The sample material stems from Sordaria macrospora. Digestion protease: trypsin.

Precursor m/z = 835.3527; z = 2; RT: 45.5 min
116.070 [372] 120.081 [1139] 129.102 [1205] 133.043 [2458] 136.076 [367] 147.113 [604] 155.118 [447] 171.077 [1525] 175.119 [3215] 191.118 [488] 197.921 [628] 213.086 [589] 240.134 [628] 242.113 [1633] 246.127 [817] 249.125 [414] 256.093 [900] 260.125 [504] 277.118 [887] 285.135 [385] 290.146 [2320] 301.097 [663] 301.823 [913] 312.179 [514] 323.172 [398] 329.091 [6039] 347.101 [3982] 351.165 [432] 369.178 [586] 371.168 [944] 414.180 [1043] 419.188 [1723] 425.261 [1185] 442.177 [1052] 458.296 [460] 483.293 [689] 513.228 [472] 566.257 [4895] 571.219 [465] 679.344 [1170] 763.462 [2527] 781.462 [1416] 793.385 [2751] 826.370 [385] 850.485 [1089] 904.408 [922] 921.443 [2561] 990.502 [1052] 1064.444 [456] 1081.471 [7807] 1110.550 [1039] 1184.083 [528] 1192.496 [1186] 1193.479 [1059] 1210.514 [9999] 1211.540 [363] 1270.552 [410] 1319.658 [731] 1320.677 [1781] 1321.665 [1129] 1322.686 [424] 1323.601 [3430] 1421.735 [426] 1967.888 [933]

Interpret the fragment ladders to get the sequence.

With m/z 835.3527 and charge 2+, the precursor has a neutral mass of 1668.691 Da.

y ladder (C-terminus first), start = water + proton (19.018):
y1 175.119: +156.101 = R
y2 290.146: +115.027 = D
y3 419.188: +129.042 = E
y4 566.257: +147.069 = F
y5 679.344: +113.087 = L/I
y6 793.385: +114.041 = N
y7 921.443: +128.058 = Q
y8 1081.471: +160.028 = C(+57.02)
y9 1210.514: +129.043 = E
y10 1323.601: +113.087 = L/I
Delta mass, final y ion to intact peptide (MH+): 346.10 = possibly C(+57.02) + W (order not shown)

Combined: [346.10]LEC(cam)QNLFEDR. These steps give only the mass of each gap. Any L could be I.

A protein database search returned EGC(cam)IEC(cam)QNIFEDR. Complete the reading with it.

EGC(cam) accounts for the 346.10 gap (calc. 346.095).
The peptide's calculated mass is 1668.687 Da.

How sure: 0.99
Identified fragments: 120.08 Imm-F; 133.04 Imm-C(cam); 175.12 y(1); 249.13 internal FE-CO; 277.12 internal FE; 290.15 y(2); 329.09 b(3)-H2O; 347.10 b(3); 419.19 y(3); 442.18 b(4)-H2O; 566.26 y(4); 571.22 b(5)-H2O; 679.34 y(5); 793.39 y(6); 904.41 y(7)-NH3; 921.44 y(7); 1064.44 y(8)-NH3; 1081.47 y(8); 1192.50 y(9)-H2O; 1210.51 y(9); 1323.60 y(10)